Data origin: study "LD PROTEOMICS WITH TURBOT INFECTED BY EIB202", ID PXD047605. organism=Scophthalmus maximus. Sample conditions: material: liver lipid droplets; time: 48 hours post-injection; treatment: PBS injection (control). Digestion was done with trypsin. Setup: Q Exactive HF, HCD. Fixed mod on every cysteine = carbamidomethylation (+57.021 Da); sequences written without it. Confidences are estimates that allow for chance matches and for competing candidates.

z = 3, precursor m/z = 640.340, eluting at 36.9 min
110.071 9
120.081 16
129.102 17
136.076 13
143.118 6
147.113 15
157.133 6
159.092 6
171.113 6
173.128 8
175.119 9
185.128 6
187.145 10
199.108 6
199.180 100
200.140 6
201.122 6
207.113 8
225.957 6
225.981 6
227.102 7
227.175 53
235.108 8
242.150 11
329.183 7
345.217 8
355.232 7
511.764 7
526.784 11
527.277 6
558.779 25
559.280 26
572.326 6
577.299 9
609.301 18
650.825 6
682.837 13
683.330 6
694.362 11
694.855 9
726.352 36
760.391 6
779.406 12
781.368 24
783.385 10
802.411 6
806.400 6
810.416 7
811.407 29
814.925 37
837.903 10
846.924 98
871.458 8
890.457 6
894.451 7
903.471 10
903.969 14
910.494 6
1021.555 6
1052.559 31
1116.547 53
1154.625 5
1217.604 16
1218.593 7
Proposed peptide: ILAGLSFTPEM[+15.9949]QNRPTK
Confidence: 99%
Elemental formula: C84H139N23O26S
Monoisotopic mass: 1917.9982 Da
Observed mass: 1917.998 Da
Peak labels:
- 120.08: F immonium
- 129.10: y1-H2O
- 143.12: GL-CO internal
- 147.11: y1
- 157.13: LA-CO internal
- 171.11: GL internal
- 173.13: LS-CO internal
- 185.13: LA internal
- 199.11: TP internal
- 199.18: a2
- 201.12: LS internal
- 207.11: SF-CO internal
- 227.10: PE internal
- 227.18: b2
- 235.11: SF internal
- 242.15: LAG internal
- 329.18: AGLS internal
- 345.22: y3
- 355.23: b4
- 558.78: y9++
- 559.28: y9++ iso1
- 577.30: y10-CH4SO++
- 609.30: y10++
- 682.84: y11++
- 726.35: y12++
- 779.41: y14-CH4SO++
- 802.41: y14-H2O++
- 811.41: y14++
- 814.93: y15-CH4SO++
- 846.92: y15++
- 890.46: y7
- 894.45: y16-H2O++
- 903.47: y16++
- 903.97: y16++ iso1
- 1116.55: y9
- 1217.60: y10